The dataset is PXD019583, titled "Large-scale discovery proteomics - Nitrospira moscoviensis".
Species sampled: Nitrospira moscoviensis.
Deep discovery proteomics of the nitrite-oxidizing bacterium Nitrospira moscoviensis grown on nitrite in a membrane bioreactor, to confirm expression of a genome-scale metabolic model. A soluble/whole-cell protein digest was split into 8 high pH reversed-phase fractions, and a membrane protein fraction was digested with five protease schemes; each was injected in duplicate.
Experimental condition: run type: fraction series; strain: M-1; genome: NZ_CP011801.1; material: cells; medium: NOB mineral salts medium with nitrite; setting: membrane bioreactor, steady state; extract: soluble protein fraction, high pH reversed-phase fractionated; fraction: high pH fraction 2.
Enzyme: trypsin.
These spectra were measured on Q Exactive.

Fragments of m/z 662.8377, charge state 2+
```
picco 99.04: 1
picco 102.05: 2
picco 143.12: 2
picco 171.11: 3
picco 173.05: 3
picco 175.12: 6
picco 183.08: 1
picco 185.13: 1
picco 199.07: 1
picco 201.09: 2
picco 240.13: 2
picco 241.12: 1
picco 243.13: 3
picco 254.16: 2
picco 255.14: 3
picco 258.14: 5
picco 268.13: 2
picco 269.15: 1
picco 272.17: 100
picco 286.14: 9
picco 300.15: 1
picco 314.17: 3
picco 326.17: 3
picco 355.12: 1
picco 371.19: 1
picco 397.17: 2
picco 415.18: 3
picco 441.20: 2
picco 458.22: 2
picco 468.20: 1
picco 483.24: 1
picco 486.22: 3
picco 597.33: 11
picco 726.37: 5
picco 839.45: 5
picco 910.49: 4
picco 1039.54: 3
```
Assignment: DGLEALEPLDPR
How sure: confident, 99%
PTMs: none; Molecular formula: C57H93N15O21; Calculated mass: 1323.6670 Da; Mass error: -4.7 ppm; Intensity explained: 95%; Bonds covered: 8 of 11; Source protein: Putative Deoxyhypusine synthase (NITMOv2_4302, A0A0K2GII3); Species: Nitrospira moscoviensis; Neutral mass: 1323.661 Da; Residues whose order the peaks leave open: D1-G2, P8-D10
Matched peaks: y1 (175.12), y2 (272.17), y5 (597.33), y6 (726.37), y7 (839.45), y8 (910.49), y9 (1039.54), b2 (173.05), b3 (286.14), b4 (415.18), b5 (486.22), y2-H2O (254.16), y2-NH3 (255.14), b3-H2O (268.13), b4-H2O (397.17), b5-H2O (468.20), a3 (258.14), a5 (458.22), int GL-CO (143.12), int GL (171.11), int EA-H2O (183.08), int AL (185.13), int EA (201.09), int LE (243.13), int GLE (300.15), int LEA (314.17), int PLD (326.17), int GLEA (371.19), imm. E (102.05)